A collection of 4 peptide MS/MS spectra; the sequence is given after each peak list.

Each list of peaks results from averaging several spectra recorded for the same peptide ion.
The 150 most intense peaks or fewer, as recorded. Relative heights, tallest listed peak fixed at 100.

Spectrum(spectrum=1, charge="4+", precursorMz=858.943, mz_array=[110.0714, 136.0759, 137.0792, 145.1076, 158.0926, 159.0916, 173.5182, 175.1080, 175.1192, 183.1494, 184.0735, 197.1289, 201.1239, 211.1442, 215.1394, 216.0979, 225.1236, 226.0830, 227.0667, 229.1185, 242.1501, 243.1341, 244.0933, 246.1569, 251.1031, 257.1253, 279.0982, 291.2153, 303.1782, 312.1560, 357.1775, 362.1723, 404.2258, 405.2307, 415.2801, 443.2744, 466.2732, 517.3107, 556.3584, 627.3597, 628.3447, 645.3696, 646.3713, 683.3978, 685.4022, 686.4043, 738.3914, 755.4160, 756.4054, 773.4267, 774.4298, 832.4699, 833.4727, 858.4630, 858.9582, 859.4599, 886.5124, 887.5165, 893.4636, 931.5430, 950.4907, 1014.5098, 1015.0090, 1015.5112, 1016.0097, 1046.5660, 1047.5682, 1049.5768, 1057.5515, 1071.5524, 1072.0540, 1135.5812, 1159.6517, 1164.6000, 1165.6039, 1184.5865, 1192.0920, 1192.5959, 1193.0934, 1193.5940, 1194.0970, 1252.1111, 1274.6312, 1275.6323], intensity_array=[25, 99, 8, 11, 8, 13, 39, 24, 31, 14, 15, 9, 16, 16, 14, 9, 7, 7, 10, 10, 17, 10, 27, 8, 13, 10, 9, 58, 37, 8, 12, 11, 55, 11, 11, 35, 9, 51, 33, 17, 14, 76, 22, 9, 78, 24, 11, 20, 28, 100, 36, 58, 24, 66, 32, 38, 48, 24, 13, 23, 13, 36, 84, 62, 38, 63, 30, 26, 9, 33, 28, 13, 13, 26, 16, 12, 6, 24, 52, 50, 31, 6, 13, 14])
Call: (itraq4)-QGLLEFVDITATNHTNEIQDYLQQLTGAR
Estimated confidence: 0.99
Next best: n/a
Peak annotations: y_1 = 175.1192 | y_2 = 246.1569 | y_3 = 303.1782 | y_4 = 404.2258 | y_5 = 517.3107 | y_6 = 645.3696 | y_7 = 773.4267 | y_8 = 886.5124 | y_9 = 1049.5768 | y_10 = 1164.6000 | b_3 = 443.2744 | b_4 = 556.3584 | b_5 = 685.4022 | b_6 = 832.4699 | b_7 = 931.5430 | b_8 = 1046.5660 | b_9 = 1159.6517 | b_17^2+ = 1014.5098 | b_20^2+ = 1192.5959 | y_1-NH3 = 158.0926 | y_6-H2O = 627.3597 | y_6-NH3 = 628.3447 | y_7-H2O = 755.4160 | y_7-NH3 = 756.4054 | y_11-NH3 = 1275.6323 | a_3 = 415.2801 | internal IT-H2O = 197.1289 | internal DI-CO = 201.1239 | internal IT = 215.1394 | internal TN = 216.0979 | internal LE-H2O = 225.1236 | internal NE-H2O = 226.0830 | internal DI = 229.1185 | internal IQ = 242.1501 | internal LE = 243.1341 | internal NE = 244.0933 | internal DY-CO = 251.1031 | internal QQ = 257.1253 | internal DY = 279.0982 | internal NEI = 357.1775 | internal FVD = 362.1723 | immonium H = 110.0714 | immonium Y = 136.0759 | cleaved tag = 145.1076 | immonium Y 13C = 137.0792 | y_4 13C = 405.2307 | y_6 13C = 646.3713 | b_5 13C = 686.4043 | y_7 13C = 774.4298 | b_6 13C = 833.4727 | y_8 13C = 887.5165 | b_17^2+ 13C = 1015.0090 | b_17^2+ 13C2 = 1015.5112 | b_17^2+ 13C3 = 1016.0097 | b_8 13C = 1047.5682 | y_10 13C = 1165.6039 | b_20^2+ 13C = 1193.0934 | b_20^2+ 13C2 = 1193.5940 | b_20^2+ 13C3 = 1194.0970

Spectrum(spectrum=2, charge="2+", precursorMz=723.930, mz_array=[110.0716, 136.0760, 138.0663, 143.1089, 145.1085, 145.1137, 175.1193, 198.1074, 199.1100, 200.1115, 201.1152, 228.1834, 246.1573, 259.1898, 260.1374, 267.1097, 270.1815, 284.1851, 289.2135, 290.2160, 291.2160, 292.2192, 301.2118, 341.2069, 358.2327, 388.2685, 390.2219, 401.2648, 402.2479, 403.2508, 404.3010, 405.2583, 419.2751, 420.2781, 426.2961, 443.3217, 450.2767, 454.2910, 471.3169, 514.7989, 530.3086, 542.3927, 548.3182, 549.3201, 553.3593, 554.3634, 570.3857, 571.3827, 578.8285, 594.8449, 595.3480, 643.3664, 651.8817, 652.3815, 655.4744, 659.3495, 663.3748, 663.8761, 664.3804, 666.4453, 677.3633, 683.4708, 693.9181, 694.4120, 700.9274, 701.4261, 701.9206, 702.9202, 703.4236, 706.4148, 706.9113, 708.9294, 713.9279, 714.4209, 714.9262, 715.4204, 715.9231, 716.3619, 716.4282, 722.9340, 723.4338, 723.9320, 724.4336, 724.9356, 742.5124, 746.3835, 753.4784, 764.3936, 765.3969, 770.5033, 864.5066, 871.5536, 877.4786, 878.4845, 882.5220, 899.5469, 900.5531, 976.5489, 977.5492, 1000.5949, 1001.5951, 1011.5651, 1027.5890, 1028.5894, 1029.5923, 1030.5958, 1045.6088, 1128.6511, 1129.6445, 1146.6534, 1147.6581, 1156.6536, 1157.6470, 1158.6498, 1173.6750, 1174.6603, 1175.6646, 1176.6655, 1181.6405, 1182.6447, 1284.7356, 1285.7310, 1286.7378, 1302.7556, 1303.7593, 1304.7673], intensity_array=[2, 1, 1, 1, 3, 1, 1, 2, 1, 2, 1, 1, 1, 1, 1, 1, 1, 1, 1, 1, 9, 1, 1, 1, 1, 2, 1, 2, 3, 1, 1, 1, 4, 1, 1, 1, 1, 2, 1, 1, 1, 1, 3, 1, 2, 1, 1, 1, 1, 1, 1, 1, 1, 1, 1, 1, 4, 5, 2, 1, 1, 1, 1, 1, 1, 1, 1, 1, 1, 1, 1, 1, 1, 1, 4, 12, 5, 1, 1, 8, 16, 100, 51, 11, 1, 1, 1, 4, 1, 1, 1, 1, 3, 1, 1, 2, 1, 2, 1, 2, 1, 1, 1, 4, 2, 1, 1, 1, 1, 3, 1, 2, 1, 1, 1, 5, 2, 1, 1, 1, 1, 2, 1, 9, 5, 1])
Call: (itraq4)-RGIVISEEQK(itraq4)
Estimated confidence: 0.99
Next best: n/a
Peak annotations: y_1 = 291.2160 | y_2 = 419.2751 | y_3 = 548.3182 | y_4 = 677.3633 | y_5 = 764.3936 | y_6 = 877.4786 | y_7 = 976.5489 | y_9 = 1146.6534 | b_1 = 301.2118 | b_2 = 358.2327 | b_3 = 471.3169 | b_4 = 570.3857 | b_5 = 683.4708 | b_6 = 770.5033 | b_7 = 899.5469 | b_7^2+ = 450.2767 | b_8 = 1028.5894 | b_8^2+ = 514.7989 | b_9 = 1156.6536 | b_9^2+ = 578.8285 | y_2-H2O = 401.2648 | y_2-NH3 = 402.2479 | y_3-H2O = 530.3086 | y_4-H2O = 659.3495 | y_5-H2O = 746.3835 | y_9-H2O = 1128.6511 | b_2-NH3 = 341.2069 | b_3-NH3 = 454.2910 | b_4-NH3 = 553.3593 | b_5-NH3 = 666.4453 | b_6-NH3 = 753.4784 | b_7-NH3 = 882.5220 | b_8-NH3 = 1011.5651 | a_3 = 443.3217 | a_4 = 542.3927 | a_5 = 655.4744 | a_6 = 742.5124 | a_7 = 871.5536 | a_8 = 1000.5949 | parent-H2O^2+ = 714.9262 | parent-NH3^2+ = 715.4204 | parent^2+ = 723.9320 | internal GIV = 270.1815 | cleaved tag = 145.1085 | y_1 13C = 292.2192 | y_2-NH3 13C = 403.2508 | y_2 13C = 420.2781 | y_3 13C = 549.3201 | b_4-NH3 13C = 554.3634 | b_4 13C = 571.3827 | parent-NH3^2+ 13C = 715.9231 | parent-NH3^2+ 13C2 = 716.4282 | parent^2+ 13C = 724.4336 | parent^2+ 13C2 = 724.9356 | y_5 13C = 765.3969 | y_6 13C = 878.4845 | b_7 13C = 900.5531 | y_7 13C = 977.5492 | a_8 13C = 1001.5951 | b_8 13C = 1029.5923 | b_8 13C2 = 1030.5958 | y_9-H2O 13C = 1129.6445 | y_9 13C = 1147.6581 | b_9 13C = 1157.6470 | b_9 13C2 = 1158.6498

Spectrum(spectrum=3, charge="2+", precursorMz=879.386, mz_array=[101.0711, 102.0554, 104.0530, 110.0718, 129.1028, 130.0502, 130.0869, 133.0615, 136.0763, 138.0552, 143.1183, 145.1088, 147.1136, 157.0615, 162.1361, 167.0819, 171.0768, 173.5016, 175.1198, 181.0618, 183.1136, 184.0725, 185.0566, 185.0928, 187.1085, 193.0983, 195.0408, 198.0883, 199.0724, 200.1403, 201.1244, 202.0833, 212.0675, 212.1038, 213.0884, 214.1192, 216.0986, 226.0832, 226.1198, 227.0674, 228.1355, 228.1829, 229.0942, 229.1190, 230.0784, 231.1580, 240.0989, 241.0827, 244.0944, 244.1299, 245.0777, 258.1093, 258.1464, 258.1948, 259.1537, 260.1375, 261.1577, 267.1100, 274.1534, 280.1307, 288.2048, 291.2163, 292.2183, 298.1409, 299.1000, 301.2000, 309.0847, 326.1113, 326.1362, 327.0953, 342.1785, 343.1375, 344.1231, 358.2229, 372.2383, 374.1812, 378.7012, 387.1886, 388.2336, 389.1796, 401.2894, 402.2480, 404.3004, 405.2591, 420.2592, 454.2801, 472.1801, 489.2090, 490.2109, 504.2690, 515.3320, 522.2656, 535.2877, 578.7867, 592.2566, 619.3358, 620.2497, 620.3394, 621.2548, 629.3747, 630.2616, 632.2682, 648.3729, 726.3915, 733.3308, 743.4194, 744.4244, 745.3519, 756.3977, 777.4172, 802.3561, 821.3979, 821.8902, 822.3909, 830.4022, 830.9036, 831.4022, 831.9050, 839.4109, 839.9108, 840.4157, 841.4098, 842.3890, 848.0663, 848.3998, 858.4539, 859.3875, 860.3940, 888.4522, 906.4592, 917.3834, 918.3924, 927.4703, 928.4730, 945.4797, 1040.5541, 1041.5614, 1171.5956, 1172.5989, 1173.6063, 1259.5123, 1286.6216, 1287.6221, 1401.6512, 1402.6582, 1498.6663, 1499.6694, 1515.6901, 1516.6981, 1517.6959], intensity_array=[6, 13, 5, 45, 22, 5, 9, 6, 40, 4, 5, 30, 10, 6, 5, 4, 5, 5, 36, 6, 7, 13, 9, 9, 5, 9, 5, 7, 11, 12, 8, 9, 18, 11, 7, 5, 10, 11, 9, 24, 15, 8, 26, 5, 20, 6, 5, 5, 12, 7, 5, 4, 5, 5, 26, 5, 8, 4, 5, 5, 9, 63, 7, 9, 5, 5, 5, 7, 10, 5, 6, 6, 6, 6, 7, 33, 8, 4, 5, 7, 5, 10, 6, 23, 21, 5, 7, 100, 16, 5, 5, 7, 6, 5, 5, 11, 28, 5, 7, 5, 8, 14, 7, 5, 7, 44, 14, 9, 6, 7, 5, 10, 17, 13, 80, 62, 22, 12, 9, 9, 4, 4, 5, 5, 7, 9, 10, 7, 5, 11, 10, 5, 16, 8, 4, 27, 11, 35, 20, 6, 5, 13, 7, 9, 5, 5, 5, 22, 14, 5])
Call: (itraq4)-NDDMIS(ph)DNNNIIR
Estimated confidence: 0.99
Next best: n/a
Peak annotations: y_1 = 175.1198 | y_2 = 288.2048 | y_3 = 401.2894 | y_4 = 515.3320 | y_5 = 629.3747 | y_6 = 743.4194 | y_7 = 858.4539 | b_1 = 259.1537 | b_2 = 374.1812 | b_3 = 489.2090 | b_4 = 620.2497 | b_5 = 733.3308 | y_6-NH3 = 726.3915 | y_8-H3PO4 = 927.4703 | y_9-H3PO4 = 1040.5541 | y_10-H3PO4 = 1171.5956 | y_11-H3PO4 = 1286.6216 | y_12-H3PO4 = 1401.6512 | b_3-NH3 = 472.1801 | b_6-H3PO4 = 802.3561 | b_7-H3PO4 = 917.3834 | b_10-H3PO4 = 1259.5123 | a_1 = 231.1580 | a_4 = 592.2566 | parent-H3PO4^2+ = 830.4022 | internal NNI = 342.1785 | internal NNN = 343.1375 | internal DNN = 344.1231 | immonium M = 104.0530 | cleaved tag = 145.1088 | b_3 13C = 490.2109 | b_4 13C = 621.2548 | y_6 13C = 744.4244 | parent-H3PO4^2+ 13C = 830.9036 | parent-H3PO4^2+ 13C2 = 831.4022 | parent-H3PO4^2+ 13C3 = 831.9050 | b_7-H3PO4 13C = 918.3924 | y_8-H3PO4 13C = 928.4730 | y_9-H3PO4 13C = 1041.5614 | y_10-H3PO4 13C = 1172.5989 | y_10-H3PO4 13C2 = 1173.6063 | y_11-H3PO4 13C = 1287.6221 | y_12-H3PO4 13C = 1402.6582

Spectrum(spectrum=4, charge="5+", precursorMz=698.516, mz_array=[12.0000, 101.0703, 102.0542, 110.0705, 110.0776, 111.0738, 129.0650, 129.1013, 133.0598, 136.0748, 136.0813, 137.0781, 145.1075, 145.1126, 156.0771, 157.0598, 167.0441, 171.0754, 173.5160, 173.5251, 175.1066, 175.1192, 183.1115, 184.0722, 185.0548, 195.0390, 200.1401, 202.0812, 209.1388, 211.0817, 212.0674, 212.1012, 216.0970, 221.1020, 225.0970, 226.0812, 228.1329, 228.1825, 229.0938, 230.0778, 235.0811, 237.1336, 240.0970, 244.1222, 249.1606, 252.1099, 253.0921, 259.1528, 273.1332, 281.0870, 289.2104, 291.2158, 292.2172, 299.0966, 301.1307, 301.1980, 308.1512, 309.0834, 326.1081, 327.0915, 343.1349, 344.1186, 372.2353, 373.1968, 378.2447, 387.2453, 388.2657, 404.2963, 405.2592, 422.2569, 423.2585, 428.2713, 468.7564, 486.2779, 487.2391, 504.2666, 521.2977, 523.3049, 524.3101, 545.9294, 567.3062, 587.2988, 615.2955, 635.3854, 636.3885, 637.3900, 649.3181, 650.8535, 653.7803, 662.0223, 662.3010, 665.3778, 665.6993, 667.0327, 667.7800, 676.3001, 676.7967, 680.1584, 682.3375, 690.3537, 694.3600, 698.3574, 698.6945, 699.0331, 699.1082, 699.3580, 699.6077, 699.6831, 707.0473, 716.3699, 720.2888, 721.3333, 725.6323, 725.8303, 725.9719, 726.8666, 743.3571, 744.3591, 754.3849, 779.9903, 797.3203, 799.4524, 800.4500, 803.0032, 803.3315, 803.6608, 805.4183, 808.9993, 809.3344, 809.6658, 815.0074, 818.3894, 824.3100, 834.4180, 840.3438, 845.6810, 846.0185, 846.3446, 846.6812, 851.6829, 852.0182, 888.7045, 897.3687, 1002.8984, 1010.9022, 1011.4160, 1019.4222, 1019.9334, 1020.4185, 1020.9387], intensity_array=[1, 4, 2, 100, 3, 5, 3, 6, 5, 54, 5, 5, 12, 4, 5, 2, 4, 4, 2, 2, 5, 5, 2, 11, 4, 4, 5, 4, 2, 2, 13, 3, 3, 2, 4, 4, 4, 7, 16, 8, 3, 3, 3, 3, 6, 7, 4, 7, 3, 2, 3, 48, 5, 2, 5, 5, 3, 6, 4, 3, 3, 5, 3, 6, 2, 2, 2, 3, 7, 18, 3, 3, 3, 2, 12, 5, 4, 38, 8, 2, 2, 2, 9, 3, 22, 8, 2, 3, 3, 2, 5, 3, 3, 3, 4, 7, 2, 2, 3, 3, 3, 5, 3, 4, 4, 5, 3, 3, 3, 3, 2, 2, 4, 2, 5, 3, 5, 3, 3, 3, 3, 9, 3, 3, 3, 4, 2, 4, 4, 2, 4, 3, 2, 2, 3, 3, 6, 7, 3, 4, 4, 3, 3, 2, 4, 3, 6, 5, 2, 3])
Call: (itraq4)-NNNQQQNDNHVNNDEDHYSQHYITMK(itraq4)
Estimated confidence: 0.99
Next best: n/a
Peak annotations: y_1 = 291.2158 | y_2 = 422.2569 | y_3 = 523.3049 | y_4 = 636.3885 | y_5 = 799.4524 | y_6^2+ = 468.7564 | b_1 = 259.1528 | b_2 = 373.1968 | b_3 = 487.2391 | b_4 = 615.2955 | b_5 = 743.3571 | b_10^2+ = 676.3001 | b_11^2+ = 725.8303 | b_16^2+ = 1019.4222 | b_17^3+ = 725.6323 | b_18^3+ = 779.9903 | b_19^3+ = 808.9993 | b_20^3+ = 851.6829 | y_8-H2O^2+ = 567.3062 | y_9-NH3^2+ = 649.3181 | b_10-NH3^2+ = 667.7800 | b_16-NH3^2+ = 1010.9022 | a_4 = 587.2988 | internal ND-CO = 202.0812 | internal HV-CO = 209.1388 | internal SQ = 216.0970 | internal DH-CO = 225.0970 | internal NN = 229.0938 | internal ND = 230.0778 | internal HV = 237.1336 | internal NH = 252.1099 | internal DH = 253.0921 | internal HY-CO = 273.1332 | internal HY = 301.1307 | internal NDN = 344.1186 | immonium Q = 101.0703 | immonium E = 102.0542 | immonium H = 110.0705 | immonium Y = 136.0748 | cleaved tag = 145.1075 | immonium H 13C = 111.0738 | immonium Y 13C = 137.0781 | y_1 13C = 292.2172 | y_2 13C = 423.2585 | y_3 13C = 524.3101 | y_4 13C = 637.3900 | b_10^2+ 13C = 676.7967 | b_17^3+ 13C = 725.9719 | b_5 13C = 744.3591 | y_5 13C = 800.4500 | b_19^3+ 13C = 809.3344 | b_19^3+ 13C2 = 809.6658 | b_20^3+ 13C = 852.0182 | b_16-NH3^2+ 13C = 1011.4160 | b_16^2+ 13C = 1019.9334 | b_16^2+ 13C2 = 1020.4185

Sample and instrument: The sample material stems from Plasmodium falciparum. Acquired with HCD fragmentation.